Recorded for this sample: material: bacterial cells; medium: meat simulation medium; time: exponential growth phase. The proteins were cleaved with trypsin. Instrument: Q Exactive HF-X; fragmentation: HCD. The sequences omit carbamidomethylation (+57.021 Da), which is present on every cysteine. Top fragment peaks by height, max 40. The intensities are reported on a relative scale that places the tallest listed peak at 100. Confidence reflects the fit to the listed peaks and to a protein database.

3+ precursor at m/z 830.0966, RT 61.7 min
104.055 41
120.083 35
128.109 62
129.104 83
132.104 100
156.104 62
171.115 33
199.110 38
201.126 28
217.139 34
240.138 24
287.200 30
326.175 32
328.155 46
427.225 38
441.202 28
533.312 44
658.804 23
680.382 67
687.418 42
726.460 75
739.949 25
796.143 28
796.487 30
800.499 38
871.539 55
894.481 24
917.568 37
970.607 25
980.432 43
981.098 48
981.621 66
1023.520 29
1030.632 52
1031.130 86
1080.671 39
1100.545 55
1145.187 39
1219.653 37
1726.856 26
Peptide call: ISPAEKDETDTEMAVALALNELK
Conf.: 0.60
Observed mass: 2487.268 Da
Identified fragments: y6 (687.418), y7 (800.499), y8 (871.539), y9 (970.607), b2 (201.126), b12++ (658.804), y1-H2O (129.104), imm M (104.055)